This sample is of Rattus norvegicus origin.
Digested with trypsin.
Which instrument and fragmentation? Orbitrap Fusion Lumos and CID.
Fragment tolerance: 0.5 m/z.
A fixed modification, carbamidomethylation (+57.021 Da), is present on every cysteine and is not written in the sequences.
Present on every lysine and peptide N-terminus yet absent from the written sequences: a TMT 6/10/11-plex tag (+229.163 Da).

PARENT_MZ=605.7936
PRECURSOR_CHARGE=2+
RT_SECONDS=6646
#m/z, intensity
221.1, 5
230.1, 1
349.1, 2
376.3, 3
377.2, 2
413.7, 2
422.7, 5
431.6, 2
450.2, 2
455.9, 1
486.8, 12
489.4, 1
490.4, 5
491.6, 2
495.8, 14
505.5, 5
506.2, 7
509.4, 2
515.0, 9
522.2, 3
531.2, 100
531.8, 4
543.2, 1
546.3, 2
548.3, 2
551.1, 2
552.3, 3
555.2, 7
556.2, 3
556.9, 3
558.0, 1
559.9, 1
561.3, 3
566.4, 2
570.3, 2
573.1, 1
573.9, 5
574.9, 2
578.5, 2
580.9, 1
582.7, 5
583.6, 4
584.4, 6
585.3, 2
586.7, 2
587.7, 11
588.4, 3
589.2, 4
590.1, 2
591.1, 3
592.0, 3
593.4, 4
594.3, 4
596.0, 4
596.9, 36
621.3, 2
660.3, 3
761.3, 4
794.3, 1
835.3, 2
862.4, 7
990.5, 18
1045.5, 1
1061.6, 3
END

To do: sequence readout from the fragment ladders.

The precursor at m/z 605.7936 with charge 2+ has a neutral mass of 1209.573 Da.

b series from the N-terminal end, starting value H+ (1.007):
b? 531.2: +530.2 = a gap that could be D + W, after taking off the terminal +229.16
b? 660.3: +129.1 = E
b? 761.3: +101.0 = T
b? 862.4: +101.1 = T
b? 990.5: +128.1 = Q
b? 1061.6: +71.1 = A
Last b ion to MH+ minus water: 131.0 = M

So far the sequence reads {530.2}ETTQAM, with masses in place of the unread parts.

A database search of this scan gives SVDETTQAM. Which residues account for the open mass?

530.2: [TMT6plex]-SVD, 530.290 by calculation
Peptide mass: 1209.575 Da (calculated).

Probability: 0.99
Peak identities: 221.1 -> y2, 349.1 -> y3, 531.2 -> b3, 596.9 -> precursor-H2O^2, 660.3 -> b4, 761.3 -> b5, 862.4 -> b6, 990.5 -> b7, 1061.6 -> b8